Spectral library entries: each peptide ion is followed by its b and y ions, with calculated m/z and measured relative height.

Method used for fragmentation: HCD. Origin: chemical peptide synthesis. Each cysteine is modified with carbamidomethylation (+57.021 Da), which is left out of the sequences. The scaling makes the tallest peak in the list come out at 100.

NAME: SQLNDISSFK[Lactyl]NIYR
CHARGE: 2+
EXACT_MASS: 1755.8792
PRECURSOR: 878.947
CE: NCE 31
|mass/charge|I|label|
|---:|---:|---:|
|175.119|60|y(1)|
|216.098|100|b(2)|
|329.182|10|b(3)|
|338.182|26|y(2)|
|451.266|8|y(3)|
|565.309|29|y(4)|
|653.817|1|b(11) 2+|
|671.336|6|b(6)|
|710.359|4|b(12) 2+|
|765.425|19|y(5)|
|912.494|11|y(6)|
|999.526|15|y(7)|
|1086.558|82|y(8)|
|1192.584|7|b(10)|
|1199.642|11|y(9)|
|1314.669|13|y(10)|
|1428.712|17|y(11)|
|1541.796|20|y(12)|

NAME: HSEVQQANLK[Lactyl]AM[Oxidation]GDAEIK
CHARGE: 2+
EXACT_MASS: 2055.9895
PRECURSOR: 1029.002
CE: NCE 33
|mass/charge|I|label|
|---:|---:|---:|
|147.113|55|y(1)|
|225.098|83|b(2)|
|260.197|53|y(2)|
|354.141|63|b(3)|
|453.209|100|b(4)|
|632.325|39|y(6)|
|709.326|52|b(6)|
|780.363|42|b(7)|
|850.398|33|y(8)|
|1007.490|50|b(9)|
|1207.607|53|b(10)|

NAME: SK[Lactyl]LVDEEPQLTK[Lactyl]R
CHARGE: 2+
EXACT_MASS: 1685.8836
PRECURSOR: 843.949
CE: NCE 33
|mass/charge|I|label|
|---:|---:|---:|
|175.119|31|y(1)|
|288.155|100|b(2)|
|375.235|6|y(2)|
|401.239|69|b(3)|
|407.743|2|y(6) 2+|
|476.283|13|y(3)|
|500.308|6|b(4)|
|589.367|7|y(4)|
|615.335|1|b(5)|
|717.425|2|y(5)|
|744.377|1|b(6)|
|814.478|86|y(6)|
|873.420|1|b(7)|
|943.521|25|y(7)|
|1072.563|31|y(8)|
|1187.590|72|y(9)|
|1286.659|50|y(10)|
|1399.743|39|y(11)|

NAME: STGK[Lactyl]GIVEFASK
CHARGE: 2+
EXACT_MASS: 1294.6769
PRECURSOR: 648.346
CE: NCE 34
|mass/charge|I|label|
|---:|---:|---:|
|147.113|8|y(1)|
|189.087|17|b(2)|
|234.145|21|y(2)|
|246.108|1|b(3)|
|305.182|21|y(3)|
|446.225|5|b(4)|
|452.250|30|y(4)|
|503.246|3|b(5)|
|525.795|6|y(9) 2+|
|554.306|1|y(10) 2+|
|581.293|27|y(5)|
|604.830|1|y(11) 2+|
|616.330|2|b(6)|
|680.361|46|y(6)|
|793.445|16|y(7)|
|850.467|100|y(8)|
|1050.583|11|y(9)|
|1107.604|31|y(10)|

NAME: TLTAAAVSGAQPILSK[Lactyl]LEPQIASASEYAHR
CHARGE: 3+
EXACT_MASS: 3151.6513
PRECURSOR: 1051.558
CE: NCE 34
|mass/charge|I|label|
|---:|---:|---:|
|175.119|32|y(1)|
|215.139|25|b(2)|
|312.178|8|y(2)|
|316.187|8|b(3)|
|387.224|7|b(4)|
|458.261|4|b(5)|
|529.298|8|b(6)|
|546.278|6|y(4)|
|665.331|5|y(12) 2+|
|762.353|10|y(6)|
|833.390|11|y(7)|
|920.422|15|y(8)|
|991.459|35|y(9)|
|1043.052|4|y(18) 2+|
|1091.579|9|y(19) 2+|
|1104.543|13|y(10)|
|1329.655|100|y(12)|
|1458.697|36|y(13)|
|1571.781|20|y(14)|
|1771.897|10|y(15)|
|1858.929|13|y(16)|
|1972.013|8|y(17)|

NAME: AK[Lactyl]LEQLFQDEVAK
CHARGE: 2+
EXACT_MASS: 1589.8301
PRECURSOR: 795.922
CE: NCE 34
|mass/charge|I|label|
|---:|---:|---:|
|147.113|46|y(1)|
|218.150|20|y(2)|
|272.160|100|b(2)|
|317.218|10|y(3)|
|385.245|33|b(3)|
|446.261|23|y(4)|
|475.253|16|y(8) 2+|
|561.288|16|y(5)|
|689.346|9|y(6)|
|836.415|40|y(7)|
|949.499|28|y(8)|
|1077.557|17|y(9)|
|1206.600|19|y(10)|
|1319.684|37|y(11)|

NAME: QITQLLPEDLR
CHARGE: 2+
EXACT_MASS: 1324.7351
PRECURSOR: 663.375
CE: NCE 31
|mass/charge|I|label|
|---:|---:|---:|
|175.119|40|y(1)|
|242.150|35|b(2)|
|288.203|66|y(2)|
|315.166|1|y(5) 2+|
|343.198|30|b(3)|
|371.708|2|y(6) 2+|
|403.230|8|y(3)|
|471.256|10|b(4)|
|532.273|4|y(4)|
|584.340|6|b(5)|
|629.325|100|y(5)|
|697.424|2|b(6)|
|742.409|39|y(6)|
|855.493|34|y(7)|
|923.520|1|b(8)|
|983.552|16|y(8)|
|1084.600|44|y(9)|
|1197.684|1|y(10)|